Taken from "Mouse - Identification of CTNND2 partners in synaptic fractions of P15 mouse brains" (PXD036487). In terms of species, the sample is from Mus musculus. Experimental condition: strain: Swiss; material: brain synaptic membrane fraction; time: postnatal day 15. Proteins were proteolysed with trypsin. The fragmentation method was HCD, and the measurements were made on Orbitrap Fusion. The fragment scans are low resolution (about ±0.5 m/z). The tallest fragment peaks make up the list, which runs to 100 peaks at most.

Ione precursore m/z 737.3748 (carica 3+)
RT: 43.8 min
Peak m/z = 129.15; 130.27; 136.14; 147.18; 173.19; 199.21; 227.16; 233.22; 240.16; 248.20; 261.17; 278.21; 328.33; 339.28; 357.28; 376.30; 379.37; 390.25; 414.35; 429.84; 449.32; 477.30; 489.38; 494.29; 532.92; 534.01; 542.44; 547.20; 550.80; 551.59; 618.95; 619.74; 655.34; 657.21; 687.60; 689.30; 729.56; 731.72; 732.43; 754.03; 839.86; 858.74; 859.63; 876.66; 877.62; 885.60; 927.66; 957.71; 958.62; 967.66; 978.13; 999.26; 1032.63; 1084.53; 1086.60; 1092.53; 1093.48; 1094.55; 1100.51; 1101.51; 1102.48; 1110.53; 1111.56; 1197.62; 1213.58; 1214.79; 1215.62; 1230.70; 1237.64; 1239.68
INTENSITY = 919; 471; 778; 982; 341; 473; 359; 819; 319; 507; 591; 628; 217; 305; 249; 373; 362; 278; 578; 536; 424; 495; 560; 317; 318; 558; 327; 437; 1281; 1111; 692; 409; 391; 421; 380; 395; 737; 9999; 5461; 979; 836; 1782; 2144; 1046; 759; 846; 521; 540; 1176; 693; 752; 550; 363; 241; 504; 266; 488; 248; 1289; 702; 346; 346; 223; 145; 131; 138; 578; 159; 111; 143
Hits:
#1 QLDHPLPTAHPQVTYAYMK (good, 90%)
PTMs: none
Elemental formula: C101H152N26O28S
Precursor error: +1.6 ppm
Bonds covered: 8 of 18
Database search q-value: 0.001
Protein's organism: Mus musculus
Measured neutral mass: 2209.103 Da
Peak identities:
* 129.15 = y1-H2O+
* 136.14 = imm(Y)
* 147.18 = y1+
* 261.17 = y2-NH3+
* 278.21 = y2+
* 339.28 = b3-H2O+
* 357.28 = b3+
* 477.30 = b4-NH3+
* 550.80 = y9++
* 731.72 = prec-H2O+++
* 754.03 = y13++
* 858.74 = y15++
* 876.66 = b16-H2O++
* 885.60 = b16++
* 927.66 = y16++
* 1100.51 = y9+
* 1101.51 = y9+ 13C
* 1110.53 = b10+
* 1111.56 = b10+ 13C
* 1237.64 = y10+